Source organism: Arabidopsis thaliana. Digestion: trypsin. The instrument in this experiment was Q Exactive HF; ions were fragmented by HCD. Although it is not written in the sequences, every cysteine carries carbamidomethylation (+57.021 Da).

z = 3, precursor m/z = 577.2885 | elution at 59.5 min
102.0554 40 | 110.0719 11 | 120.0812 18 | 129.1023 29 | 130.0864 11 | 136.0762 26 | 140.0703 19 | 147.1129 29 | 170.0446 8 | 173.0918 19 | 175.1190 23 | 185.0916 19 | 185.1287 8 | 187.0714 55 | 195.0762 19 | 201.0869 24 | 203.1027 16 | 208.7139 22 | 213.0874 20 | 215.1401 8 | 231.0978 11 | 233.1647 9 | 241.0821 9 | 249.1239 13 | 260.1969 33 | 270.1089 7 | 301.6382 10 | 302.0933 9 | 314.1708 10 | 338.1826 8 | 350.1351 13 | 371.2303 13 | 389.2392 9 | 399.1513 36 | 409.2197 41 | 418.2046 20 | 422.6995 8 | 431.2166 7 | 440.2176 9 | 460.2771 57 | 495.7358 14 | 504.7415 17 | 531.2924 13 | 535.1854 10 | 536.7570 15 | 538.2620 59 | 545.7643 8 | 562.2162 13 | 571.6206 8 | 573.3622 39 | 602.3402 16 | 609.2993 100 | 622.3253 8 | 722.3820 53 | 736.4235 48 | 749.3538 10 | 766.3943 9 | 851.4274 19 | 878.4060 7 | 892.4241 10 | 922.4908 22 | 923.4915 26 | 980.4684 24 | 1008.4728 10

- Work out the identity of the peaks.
  m/z 102.0554: a1
m/z 110.0719: Imm-H
m/z 136.0762: Imm-Y
m/z 175.1190: y1
m/z 314.1708: int ELA
m/z 338.1826: y2
m/z 409.2197: y3
m/z 431.2166: b7-H2O 2+
m/z 440.2176: b7 2+
m/z 495.7358: b8-H2O 2+
m/z 504.7415: b8 2+
m/z 538.2620: y4
m/z 545.7643: y9-H2O 2+
m/z 609.2993: y5
m/z 622.3253: b5
m/z 722.3820: y6
m/z 851.4274: y7
m/z 980.4684: y8
m/z 1008.4728: b8

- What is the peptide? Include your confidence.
  * EKHNLQEELAEAYR 99%
Probably mixed in: ETGEYIAELK (2+), giving y1 147.1129, b2 231.0978, y2 260.1969, y3 389.2392, y4 460.2771, y5 573.3622, y6 736.4235, y8 922.4908